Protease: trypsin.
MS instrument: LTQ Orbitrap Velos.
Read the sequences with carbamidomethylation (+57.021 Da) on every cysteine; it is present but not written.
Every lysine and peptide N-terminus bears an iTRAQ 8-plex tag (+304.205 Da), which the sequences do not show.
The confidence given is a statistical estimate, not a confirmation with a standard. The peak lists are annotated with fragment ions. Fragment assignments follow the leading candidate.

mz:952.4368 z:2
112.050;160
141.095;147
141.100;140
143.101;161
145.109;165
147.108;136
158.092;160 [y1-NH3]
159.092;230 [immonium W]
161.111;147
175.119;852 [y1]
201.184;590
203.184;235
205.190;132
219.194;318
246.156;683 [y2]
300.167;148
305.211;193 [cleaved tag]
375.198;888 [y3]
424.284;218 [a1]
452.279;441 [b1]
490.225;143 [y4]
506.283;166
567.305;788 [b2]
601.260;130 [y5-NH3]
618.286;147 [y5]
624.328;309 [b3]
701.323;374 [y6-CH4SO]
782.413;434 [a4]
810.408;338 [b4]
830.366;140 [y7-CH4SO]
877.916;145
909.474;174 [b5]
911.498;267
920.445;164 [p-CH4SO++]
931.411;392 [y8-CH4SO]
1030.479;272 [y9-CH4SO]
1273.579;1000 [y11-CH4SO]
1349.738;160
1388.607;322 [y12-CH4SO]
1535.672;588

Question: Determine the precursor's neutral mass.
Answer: 1902.859 Da, where the mass equals 2 times (m/z − 1.00728).

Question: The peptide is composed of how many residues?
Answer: Its length is 13 residues.

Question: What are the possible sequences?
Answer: FDGWVTEM(+15.99)QDEAR
Probability correct: 99%

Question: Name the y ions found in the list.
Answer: y1, y2, y3, y4 and y5.

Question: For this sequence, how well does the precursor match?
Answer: The calculated value is m/z 952.4435, and the resulting error is -7.1 ppm.

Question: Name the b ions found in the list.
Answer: b1, b2, b3, b4 and b5.